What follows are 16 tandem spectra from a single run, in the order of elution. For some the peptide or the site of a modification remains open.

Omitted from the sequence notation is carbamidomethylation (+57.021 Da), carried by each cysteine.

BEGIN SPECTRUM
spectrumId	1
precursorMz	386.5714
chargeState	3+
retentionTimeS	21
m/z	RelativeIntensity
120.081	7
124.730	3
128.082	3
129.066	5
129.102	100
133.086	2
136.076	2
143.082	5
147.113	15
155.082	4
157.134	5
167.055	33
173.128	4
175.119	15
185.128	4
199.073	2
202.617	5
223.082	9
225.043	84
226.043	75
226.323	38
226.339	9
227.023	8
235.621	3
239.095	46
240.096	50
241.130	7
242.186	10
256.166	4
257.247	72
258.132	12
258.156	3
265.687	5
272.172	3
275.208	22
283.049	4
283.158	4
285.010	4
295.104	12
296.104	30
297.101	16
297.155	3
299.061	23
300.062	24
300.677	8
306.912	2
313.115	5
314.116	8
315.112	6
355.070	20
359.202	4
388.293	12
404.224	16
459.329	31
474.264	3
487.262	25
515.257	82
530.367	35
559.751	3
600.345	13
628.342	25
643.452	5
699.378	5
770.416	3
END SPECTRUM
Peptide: TREQLAALKK (0.99)
Share of listed intensity explained: 37% | Backbone bonds with an ion: 7 of 9 | Order not fixed by the main ion series: T1-R2, E3-Q4
Ions assigned: 129.102 is y1-H2O; 147.113 is y1; 241.130 is b2-NH3; 256.166 is int(LAA); 258.132 is b4 2+; 258.156 is b2; 265.687 is y5 2+; 275.208 is y2; 359.202 is a3; 388.293 is y3; 459.329 is y4; 487.262 is a4; 515.257 is b4; 530.367 is y5; 600.345 is a5; 628.342 is b5; 643.452 is y6; 699.378 is b6; 770.416 is b7

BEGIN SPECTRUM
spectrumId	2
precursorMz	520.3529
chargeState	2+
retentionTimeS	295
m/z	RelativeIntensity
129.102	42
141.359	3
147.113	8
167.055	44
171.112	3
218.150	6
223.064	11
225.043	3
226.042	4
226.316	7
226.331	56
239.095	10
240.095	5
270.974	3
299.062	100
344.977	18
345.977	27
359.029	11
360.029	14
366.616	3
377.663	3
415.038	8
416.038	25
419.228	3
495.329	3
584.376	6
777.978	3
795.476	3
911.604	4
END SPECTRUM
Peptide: KAKKPAVVAK (0.90)
Share of listed intensity explained: 15% | Backbone bonds with an ion: 4 of 9 | Order not fixed by the main ion series: A2-K4, P5-V8
Ions assigned: 129.102 is y1-H2O; 147.113 is y1; 218.150 is y2; 584.376 is y6; 911.604 is y9

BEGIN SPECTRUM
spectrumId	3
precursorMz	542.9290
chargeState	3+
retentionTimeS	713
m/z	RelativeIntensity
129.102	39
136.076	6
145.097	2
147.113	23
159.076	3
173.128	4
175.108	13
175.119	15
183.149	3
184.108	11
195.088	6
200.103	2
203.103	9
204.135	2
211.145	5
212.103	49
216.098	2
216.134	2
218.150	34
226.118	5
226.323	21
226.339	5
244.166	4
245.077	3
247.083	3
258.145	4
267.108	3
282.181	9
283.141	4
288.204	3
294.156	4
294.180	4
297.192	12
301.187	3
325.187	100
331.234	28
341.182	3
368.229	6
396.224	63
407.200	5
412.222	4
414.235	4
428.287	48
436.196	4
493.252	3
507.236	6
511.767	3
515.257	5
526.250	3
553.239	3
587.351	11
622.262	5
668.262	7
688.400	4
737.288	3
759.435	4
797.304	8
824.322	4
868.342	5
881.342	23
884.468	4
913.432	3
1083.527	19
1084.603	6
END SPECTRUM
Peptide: HNETADEAATPQSKK (0.90)
Share of listed intensity explained: 15% | Backbone bonds with an ion: 7 of 14 | Order not fixed by the main ion series: H1-A5, P11-K14
Ions assigned: 129.102 is y1-H2O; 147.113 is y1; 294.180 is y5 2+; 553.239 is b5; 587.351 is y5; 668.262 is b6; 688.400 is y6; 759.435 is y7; 797.304 is b7; 868.342 is b8

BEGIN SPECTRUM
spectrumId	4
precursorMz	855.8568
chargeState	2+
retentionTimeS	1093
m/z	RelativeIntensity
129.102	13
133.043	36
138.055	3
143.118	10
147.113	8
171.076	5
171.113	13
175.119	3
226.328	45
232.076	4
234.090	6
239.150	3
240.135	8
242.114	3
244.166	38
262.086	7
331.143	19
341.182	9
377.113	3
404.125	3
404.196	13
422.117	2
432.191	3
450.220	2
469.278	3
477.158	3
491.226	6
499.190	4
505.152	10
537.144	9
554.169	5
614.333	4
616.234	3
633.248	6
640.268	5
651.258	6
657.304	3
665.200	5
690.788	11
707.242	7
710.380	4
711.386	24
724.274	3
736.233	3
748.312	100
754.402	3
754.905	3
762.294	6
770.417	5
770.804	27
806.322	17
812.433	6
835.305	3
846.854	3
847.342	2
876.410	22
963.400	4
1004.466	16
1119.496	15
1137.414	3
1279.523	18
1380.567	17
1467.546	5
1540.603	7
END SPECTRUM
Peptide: VACTCDQKPCSCPK (0.99)
Share of listed intensity explained: 75% | Backbone bonds with an ion: 13 of 13 | Order not fixed by the main ion series: none
Ions assigned: 129.102 is y1-H2O; 133.043 is imm C(cam); 143.118 is a2; 147.113 is y1; 171.113 is b2; 232.076 is int(AC); 234.090 is int(CT-CO); 244.166 is y2; 262.086 is int(CT); 331.143 is b3; 377.113 is int(TCD); 404.125 is int(CDQ); 404.196 is y3; 422.117 is int(CTC); 432.191 is b4; 491.226 is y4; 505.152 is int(PCSC); 537.144 is int(CTCD); 633.248 is y5-H2O; 640.268 is y10 2+; 651.258 is y5; 690.788 is y11 2+; 707.242 is b6; 748.312 is y6; 762.294 is y12-NH3 2+; 770.804 is y12 2+; 806.322 is y13 2+; 835.305 is b7; 846.854 is precursor-H2O 2+; 847.342 is precursor-NH3 2+; 876.410 is y7; 963.400 is b8; 1004.466 is y8; 1119.496 is y9; 1279.523 is y10; 1380.567 is y11; 1467.546 is b12; 1540.603 is y12

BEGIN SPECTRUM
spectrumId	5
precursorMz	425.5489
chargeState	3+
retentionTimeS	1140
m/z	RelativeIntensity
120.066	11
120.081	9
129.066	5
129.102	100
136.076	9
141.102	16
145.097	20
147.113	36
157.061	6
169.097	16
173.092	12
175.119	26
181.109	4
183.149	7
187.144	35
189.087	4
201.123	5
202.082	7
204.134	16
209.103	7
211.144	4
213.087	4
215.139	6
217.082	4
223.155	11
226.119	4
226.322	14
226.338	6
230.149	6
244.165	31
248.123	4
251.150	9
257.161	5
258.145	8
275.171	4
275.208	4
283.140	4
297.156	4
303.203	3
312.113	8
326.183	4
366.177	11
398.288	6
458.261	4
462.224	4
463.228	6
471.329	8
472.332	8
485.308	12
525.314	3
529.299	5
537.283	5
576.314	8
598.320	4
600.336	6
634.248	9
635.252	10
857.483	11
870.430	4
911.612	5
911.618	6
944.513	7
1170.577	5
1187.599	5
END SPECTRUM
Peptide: SNESPRDSVVGK (0.90)
Share of listed intensity explained: 30% | Backbone bonds with an ion: 7 of 11 | Order not fixed by the main ion series: P5-V9
Ions assigned: 129.102 is y1-H2O; 147.113 is y1; 202.082 is b2; 204.134 is y2; 303.203 is y3; 537.283 is y10 2+; 857.483 is y8; 944.513 is y9; 1170.577 is y11-NH3; 1187.599 is y11

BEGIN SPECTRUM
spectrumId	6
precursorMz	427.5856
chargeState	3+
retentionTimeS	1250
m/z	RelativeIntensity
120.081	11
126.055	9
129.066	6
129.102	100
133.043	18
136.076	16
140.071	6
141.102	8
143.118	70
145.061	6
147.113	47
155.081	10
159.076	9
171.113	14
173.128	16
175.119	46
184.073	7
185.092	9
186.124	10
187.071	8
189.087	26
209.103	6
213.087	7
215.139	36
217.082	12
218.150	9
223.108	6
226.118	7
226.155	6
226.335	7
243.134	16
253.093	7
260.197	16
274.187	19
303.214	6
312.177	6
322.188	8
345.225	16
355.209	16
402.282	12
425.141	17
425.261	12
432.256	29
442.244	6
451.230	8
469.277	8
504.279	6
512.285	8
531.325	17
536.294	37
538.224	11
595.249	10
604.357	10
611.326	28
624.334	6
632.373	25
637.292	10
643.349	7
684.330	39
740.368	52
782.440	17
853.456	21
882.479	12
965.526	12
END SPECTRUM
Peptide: GPRPQLTEVRK (0.90)
Share of listed intensity explained: 24% | Backbone bonds with an ion: 7 of 10 | Order not fixed by the main ion series: G1-P2, R3-Q5
Ions assigned: 129.102 is y1-H2O; 147.113 is y1; 155.081 is b2; 303.214 is y2; 402.282 is y3; 531.325 is y4; 536.294 is b5; 632.373 is y5

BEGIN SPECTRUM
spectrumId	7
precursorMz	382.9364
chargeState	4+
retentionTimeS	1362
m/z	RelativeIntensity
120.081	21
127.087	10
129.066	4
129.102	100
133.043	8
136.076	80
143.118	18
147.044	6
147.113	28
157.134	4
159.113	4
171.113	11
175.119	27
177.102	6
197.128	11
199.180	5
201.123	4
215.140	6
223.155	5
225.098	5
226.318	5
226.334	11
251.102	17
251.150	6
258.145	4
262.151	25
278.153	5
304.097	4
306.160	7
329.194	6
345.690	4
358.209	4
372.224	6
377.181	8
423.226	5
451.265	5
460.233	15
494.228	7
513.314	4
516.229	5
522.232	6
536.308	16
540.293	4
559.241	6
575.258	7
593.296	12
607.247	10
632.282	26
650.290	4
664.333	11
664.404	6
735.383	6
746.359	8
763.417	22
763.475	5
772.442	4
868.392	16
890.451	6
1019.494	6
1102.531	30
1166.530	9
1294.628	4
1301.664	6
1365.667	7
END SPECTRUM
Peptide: YAKM(ox)EAEREVMR (0.99)
Share of listed intensity explained: 26% | Backbone bonds with an ion: 8 of 11 | Order not fixed by the main ion series: A6-E7, R8-V10
Ions assigned: 136.076 is imm Y; 175.119 is y1; 306.160 is y2; 345.690 is y5 2+; 575.258 is y9-NH3 2+; 890.451 is y7; 1019.494 is y8; 1102.531 is y9-CH4SO; 1166.530 is y9; 1294.628 is y10; 1301.664 is y11-CH4SO; 1365.667 is y11
Probably co-isolated: MGDMGPR, charge 2, m/z 382.16; its peaks: 304.097 is b3; 329.194 is y3; 460.233 is y4; 632.282 is y6

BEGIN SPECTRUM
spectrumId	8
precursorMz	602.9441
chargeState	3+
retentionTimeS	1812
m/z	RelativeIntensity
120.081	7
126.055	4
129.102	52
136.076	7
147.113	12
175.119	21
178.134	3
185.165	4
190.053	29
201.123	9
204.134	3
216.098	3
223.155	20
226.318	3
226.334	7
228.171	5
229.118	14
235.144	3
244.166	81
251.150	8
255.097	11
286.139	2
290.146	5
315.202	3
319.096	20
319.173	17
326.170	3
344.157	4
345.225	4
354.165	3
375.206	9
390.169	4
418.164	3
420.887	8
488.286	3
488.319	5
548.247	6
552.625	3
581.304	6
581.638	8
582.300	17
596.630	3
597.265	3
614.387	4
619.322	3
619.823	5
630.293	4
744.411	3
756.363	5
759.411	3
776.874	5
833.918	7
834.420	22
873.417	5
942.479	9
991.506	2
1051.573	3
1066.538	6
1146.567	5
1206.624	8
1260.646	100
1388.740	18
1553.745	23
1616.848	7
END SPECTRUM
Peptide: FREDCPQDREELGR (0.90)
Share of listed intensity explained: 7% | Backbone bonds with an ion: 4 of 13 | Order not fixed by the main ion series: F1-D4, C5-D8, R9-E11, L12-G13
Ions assigned: 120.081 is imm F; 175.119 is y1; 345.225 is y3; 548.247 is b4; 597.265 is precursor-NH3 3+; 630.293 is y10 2+; 759.411 is y6

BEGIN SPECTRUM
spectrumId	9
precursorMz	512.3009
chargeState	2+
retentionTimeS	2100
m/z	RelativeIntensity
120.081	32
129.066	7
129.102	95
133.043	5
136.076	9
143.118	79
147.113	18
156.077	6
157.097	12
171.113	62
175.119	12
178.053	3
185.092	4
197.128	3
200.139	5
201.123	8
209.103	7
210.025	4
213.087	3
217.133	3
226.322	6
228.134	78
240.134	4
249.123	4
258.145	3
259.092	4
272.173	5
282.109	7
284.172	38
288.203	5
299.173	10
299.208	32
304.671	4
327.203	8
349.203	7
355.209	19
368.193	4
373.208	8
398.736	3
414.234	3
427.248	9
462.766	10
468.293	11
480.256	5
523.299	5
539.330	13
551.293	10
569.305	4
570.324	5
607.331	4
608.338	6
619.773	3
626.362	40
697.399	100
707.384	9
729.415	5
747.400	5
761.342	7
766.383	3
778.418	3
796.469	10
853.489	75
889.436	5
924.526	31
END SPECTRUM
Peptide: not identified

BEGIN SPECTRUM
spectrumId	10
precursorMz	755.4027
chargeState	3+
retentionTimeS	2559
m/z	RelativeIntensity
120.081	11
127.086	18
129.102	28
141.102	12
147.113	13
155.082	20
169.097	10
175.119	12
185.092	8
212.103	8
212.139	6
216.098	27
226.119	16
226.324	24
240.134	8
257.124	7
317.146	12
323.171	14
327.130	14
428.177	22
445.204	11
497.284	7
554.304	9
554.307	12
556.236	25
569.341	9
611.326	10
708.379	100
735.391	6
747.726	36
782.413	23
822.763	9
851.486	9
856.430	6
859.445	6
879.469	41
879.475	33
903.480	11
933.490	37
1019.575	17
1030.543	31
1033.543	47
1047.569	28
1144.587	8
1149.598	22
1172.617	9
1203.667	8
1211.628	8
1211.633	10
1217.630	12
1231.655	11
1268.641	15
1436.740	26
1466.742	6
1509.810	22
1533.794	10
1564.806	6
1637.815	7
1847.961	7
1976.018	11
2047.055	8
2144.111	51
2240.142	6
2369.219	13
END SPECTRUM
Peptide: AAQGARPGGLPAPSPGPPTSPGPAR (0.90)
Share of listed intensity explained: 30% | Backbone bonds with an ion: 7 of 24 | Order not fixed by the main ion series: A1-L10, P11-A12, P13-S14, P15-G16, P18-S20, P21-A24
Ions assigned: 175.119 is y1; 212.103 is int(PGG); 226.119 is int(GPA); 257.124 is int(AQG); 323.171 is int(PGPA); 497.284 is y5; 782.413 is y8; 851.486 is a10; 879.469 is y9; 879.475 is b10; 1019.575 is a12; 1030.543 is b12-NH3; 1033.543 is y11; 1047.569 is b12; 1203.667 is a14; 1217.630 is y13; 1231.655 is b14

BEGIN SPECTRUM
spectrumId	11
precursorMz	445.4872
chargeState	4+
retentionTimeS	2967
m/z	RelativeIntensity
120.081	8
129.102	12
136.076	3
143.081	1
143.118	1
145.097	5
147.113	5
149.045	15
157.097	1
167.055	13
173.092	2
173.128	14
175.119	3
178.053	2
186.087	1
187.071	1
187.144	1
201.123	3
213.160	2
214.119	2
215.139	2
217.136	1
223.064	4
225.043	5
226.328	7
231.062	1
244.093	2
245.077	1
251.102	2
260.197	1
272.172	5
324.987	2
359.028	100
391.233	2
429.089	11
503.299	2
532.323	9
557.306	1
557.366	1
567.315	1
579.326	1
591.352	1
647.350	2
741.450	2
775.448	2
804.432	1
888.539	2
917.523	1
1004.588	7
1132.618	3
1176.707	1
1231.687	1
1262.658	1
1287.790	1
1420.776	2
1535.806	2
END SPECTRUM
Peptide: ATADDELSFKRGDILK (0.90)
Share of listed intensity explained: 14% | Backbone bonds with an ion: 7 of 15 | Order not fixed by the main ion series: A1-T2, D5-E6, L7-D13
Ions assigned: 120.081 is imm F; 129.102 is y1-H2O; 145.097 is a2; 147.113 is y1; 173.092 is b2; 187.144 is y3 2+; 260.197 is y2; 1176.707 is y10; 1420.776 is y12; 1535.806 is y13

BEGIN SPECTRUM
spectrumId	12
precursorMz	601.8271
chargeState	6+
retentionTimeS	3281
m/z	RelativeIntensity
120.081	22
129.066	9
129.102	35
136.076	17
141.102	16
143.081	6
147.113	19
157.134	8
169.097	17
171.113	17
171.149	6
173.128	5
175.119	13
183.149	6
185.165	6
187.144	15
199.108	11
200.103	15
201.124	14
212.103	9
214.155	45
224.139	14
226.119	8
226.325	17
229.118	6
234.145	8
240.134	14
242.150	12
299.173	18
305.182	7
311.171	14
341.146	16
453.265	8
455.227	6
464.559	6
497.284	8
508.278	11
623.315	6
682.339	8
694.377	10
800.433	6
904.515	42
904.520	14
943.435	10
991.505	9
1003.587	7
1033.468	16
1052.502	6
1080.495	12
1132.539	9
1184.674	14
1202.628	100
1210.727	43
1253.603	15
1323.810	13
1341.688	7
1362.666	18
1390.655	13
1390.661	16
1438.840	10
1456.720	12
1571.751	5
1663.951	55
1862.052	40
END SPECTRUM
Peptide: QLPAAAPDKTEVTGDHIPTPQDLPQRKPSLVASK (0.90)
Share of listed intensity explained: 34% | Backbone bonds with an ion: 9 of 33 | Order not fixed by the main ion series: Q1-L2, P3-I17, P18-T19, P20-Q21, P24-V31
Ions assigned: 129.102 is y1-H2O; 147.113 is y1; 214.155 is a2; 224.139 is b2-H2O; 234.145 is y2; 240.134 is int(PAA); 242.150 is b2; 305.182 is y3; 311.171 is int(PAAA); 341.146 is int(PQD); 1210.727 is y11; 1323.810 is y12; 1438.840 is y13; 1663.951 is y15; 1862.052 is y17

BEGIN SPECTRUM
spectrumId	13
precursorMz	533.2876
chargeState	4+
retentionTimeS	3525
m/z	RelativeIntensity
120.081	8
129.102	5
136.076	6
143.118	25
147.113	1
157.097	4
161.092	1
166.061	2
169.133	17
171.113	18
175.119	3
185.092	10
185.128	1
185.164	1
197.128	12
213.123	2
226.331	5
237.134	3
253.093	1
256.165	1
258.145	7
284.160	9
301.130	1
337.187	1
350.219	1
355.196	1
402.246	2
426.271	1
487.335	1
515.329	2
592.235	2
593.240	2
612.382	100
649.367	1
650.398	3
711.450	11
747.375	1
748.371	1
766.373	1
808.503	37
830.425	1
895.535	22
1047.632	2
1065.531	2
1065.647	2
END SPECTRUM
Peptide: TSVIQGIHTDHDTLQLVPR (0.60)
Ions assigned: 143.118 is int(GI-CO); 161.092 is a2; 169.133 is int(VP-CO); 171.113 is int(GI); 175.119 is y1; 197.128 is int(VP); 253.093 is int(DH); 612.382 is y5; 808.503 is y7-H2O

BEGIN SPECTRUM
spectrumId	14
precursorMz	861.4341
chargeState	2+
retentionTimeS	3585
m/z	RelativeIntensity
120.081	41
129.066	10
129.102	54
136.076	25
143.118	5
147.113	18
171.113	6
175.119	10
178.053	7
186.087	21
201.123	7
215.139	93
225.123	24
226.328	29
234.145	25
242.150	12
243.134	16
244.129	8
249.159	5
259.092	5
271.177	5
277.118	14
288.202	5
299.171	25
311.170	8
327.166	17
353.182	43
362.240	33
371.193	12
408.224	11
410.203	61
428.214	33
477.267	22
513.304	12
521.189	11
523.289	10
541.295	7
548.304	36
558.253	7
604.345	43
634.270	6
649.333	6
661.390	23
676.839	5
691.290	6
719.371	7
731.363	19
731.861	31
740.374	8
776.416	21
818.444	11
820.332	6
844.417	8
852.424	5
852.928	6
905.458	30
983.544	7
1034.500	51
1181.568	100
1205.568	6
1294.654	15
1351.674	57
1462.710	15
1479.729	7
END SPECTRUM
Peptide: EIQGLFEEDIADKSK (0.99)
Share of listed intensity explained: 80% | Backbone bonds with an ion: 13 of 14 | Order not fixed by the main ion series: E1-I2
Ions assigned: 120.081 is imm F; 129.102 is y1-H2O; 143.118 is int(GL-CO); 147.113 is y1; 171.113 is int(GL); 186.087 is int(QG); 215.139 is a2; 225.123 is b2-H2O; 234.145 is y2; 242.150 is int(IQ); 243.134 is b2; 244.129 is int(DK); 259.092 is int(EE); 277.118 is int(FE); 299.171 is int(IQG); 353.182 is b3-H2O; 362.240 is y3; 371.193 is b3; 410.203 is b4-H2O; 428.214 is b4; 477.267 is y4; 513.304 is a5; 521.189 is int(FEED); 523.289 is b5-H2O; 541.295 is b5; 548.304 is y5; 661.390 is y6; 731.363 is y13-H2O 2+; 731.861 is y13-NH3 2+; 740.374 is y13 2+; 776.416 is y7; 852.424 is precursor-H2O 2+; 852.928 is precursor-NH3 2+; 905.458 is y8; 1034.500 is y9; 1181.568 is y10; 1294.654 is y11; 1351.674 is y12; 1462.710 is y13-NH3; 1479.729 is y13

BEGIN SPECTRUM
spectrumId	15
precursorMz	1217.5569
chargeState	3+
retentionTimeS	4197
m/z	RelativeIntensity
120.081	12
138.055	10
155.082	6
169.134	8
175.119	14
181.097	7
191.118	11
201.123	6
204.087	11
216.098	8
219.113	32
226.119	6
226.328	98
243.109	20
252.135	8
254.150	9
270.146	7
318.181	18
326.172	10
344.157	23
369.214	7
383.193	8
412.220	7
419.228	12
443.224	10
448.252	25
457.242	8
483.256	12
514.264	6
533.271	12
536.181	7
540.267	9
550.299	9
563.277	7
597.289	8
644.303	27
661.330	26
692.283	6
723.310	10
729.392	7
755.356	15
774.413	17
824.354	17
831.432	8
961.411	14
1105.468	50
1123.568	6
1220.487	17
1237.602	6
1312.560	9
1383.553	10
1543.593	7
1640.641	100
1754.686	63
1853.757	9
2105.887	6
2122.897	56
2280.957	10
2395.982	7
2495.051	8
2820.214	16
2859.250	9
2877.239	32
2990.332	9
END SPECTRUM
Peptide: FAVTNQIGPVEVDSAPTAVNPCYDGSHTCDTTAR (0.99)
Share of listed intensity explained: 80% | Backbone bonds with an ion: 25 of 33 | Order not fixed by the main ion series: F1-A2, P9-V10, S14-A15, P16-A18, G25-S26, T31-A33
Ions assigned: 120.081 is imm F; 155.082 is int(GP); 175.119 is y1; 191.118 is a2; 201.123 is int(VT); 216.098 is int(TN); 219.113 is b2; 243.109 is int(NQ); 252.135 is int(APT-H2O); 254.150 is int(GPV); 270.146 is int(APT); 318.181 is b3; 326.172 is int(PVE); 344.157 is int(TNQ); 369.214 is int(PTAV); 383.193 is int(GPVE); 419.228 is b4; 443.224 is int(VTNQ); 448.252 is y4; 457.242 is int(TNQI); 483.256 is int(PTAVN); 533.271 is b5; 536.181 is int(PCYD); 540.267 is int(PVEVD); 563.277 is y5; 644.303 is b6-NH3; 661.330 is b6; 692.283 is y12 2+; 723.310 is y6; 774.413 is b7; 824.354 is y7; 831.432 is b8; 961.411 is y8; 1105.468 is y10; 1220.487 is y11; 1312.560 is y24 2+; 1383.553 is y12; 1543.593 is y13; 1640.641 is y14; 1754.686 is y15; 1853.757 is y16; 2122.897 is y19; 2280.957 is y21; 2395.982 is y22; 2495.051 is y23; 2820.214 is y26; 2859.250 is y27-H2O; 2877.239 is y27; 2990.332 is y28

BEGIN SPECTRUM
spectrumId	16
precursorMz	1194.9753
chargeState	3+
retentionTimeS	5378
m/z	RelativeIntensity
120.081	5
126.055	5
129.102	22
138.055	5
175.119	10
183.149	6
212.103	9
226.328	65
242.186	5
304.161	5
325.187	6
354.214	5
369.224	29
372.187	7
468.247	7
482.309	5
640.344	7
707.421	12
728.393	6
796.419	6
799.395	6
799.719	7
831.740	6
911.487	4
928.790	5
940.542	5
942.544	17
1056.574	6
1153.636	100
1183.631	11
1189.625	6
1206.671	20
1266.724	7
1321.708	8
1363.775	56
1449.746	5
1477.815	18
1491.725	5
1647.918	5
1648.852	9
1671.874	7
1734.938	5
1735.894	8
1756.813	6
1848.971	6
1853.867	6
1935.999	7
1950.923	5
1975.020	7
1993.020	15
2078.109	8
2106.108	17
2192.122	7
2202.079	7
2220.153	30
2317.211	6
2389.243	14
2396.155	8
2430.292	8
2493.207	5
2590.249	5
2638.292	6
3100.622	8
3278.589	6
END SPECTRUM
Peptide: KLLEGEETRFSTSGLSISGLNPLPNPSYLLPPR (0.90)
Share of listed intensity explained: 55% | Backbone bonds with an ion: 15 of 32 | Order not fixed by the main ion series: K1-L2, L3-R9, F10-L15, P24-N25, P26-L29
Ions assigned: 120.081 is imm F; 175.119 is y1; 212.103 is int(NP); 242.186 is b2; 325.187 is int(LNP); 369.224 is y3; 372.187 is int(SGLN); 482.309 is y4; 942.544 is y8; 1056.574 is b9; 1153.636 is y10; 1266.724 is y11; 1363.775 is y12; 1477.815 is y13; 1647.918 is y15; 1648.852 is b15; 1734.938 is y16; 1735.894 is b16; 1848.971 is b17; 1935.999 is b18; 1975.020 is b19-H2O; 1993.020 is b19; 2078.109 is a20; 2106.108 is b20; 2220.153 is b21; 2317.211 is b22; 2430.292 is b23

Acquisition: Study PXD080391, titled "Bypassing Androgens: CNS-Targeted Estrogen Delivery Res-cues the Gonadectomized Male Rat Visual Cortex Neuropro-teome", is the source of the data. The material is from Rattus norvegicus. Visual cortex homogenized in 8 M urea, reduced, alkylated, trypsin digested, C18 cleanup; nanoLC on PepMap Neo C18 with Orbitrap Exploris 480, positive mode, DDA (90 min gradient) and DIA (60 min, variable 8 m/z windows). Sample conditions: strain: Brown Norway; material: visual cortex; treatment: orchiectomy. The protease used was trypsin. Run on Orbitrap Exploris 480.